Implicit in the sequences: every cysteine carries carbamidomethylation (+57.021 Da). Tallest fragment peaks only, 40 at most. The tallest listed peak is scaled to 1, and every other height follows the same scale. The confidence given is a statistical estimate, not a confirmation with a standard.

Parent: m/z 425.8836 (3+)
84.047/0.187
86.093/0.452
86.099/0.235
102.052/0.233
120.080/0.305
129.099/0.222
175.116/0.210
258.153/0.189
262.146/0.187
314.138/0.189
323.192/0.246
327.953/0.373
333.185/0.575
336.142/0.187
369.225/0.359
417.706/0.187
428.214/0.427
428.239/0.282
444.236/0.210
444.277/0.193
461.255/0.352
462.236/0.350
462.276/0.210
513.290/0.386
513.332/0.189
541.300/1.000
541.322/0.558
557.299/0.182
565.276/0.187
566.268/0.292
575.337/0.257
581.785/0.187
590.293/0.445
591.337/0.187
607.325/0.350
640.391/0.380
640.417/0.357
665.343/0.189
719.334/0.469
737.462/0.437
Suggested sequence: LAMQLEEQASR (prob. 99%)
Mods: none; Calculated mass: 1274.6289 Da; Error: +0.1 ppm; Protein match: Kinesin-like protein KIF2C (KIF2C, Q99661); Measured neutral mass: 1274.629 Da
Labelled peaks: {"y1": 175.116, "y3": 333.185, "y4": 461.255, "y5": 590.293, "y6": 719.334, "y10++": 581.785, "b4": 444.236, "imm L/I": 86.099}

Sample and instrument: Sample: Homo sapiens. The sample: strain: 414C2 induced pluripotent stem cell line; material: cells. Digestion was done with trypsin. MS instrument: TripleTOF 5600.